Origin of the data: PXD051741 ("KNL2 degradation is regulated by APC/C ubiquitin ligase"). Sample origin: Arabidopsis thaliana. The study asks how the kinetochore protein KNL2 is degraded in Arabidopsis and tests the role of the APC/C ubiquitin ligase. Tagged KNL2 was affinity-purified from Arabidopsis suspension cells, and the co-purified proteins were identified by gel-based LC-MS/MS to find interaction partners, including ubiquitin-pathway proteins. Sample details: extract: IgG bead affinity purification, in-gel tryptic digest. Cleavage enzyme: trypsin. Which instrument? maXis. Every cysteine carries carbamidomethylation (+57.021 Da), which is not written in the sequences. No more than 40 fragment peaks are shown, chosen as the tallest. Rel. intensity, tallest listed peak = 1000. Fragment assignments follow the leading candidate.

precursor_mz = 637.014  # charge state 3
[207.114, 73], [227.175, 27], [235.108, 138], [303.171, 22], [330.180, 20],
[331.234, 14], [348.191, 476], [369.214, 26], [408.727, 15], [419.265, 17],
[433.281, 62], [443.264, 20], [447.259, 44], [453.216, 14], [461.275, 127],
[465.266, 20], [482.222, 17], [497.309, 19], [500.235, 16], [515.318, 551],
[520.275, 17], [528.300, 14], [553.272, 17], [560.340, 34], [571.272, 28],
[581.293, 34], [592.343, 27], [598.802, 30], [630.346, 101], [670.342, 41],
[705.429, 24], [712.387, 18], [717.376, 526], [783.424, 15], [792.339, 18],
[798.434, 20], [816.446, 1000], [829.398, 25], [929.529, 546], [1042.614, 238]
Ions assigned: -
Match: none found
Precursor neutral mass: 1908.020 Da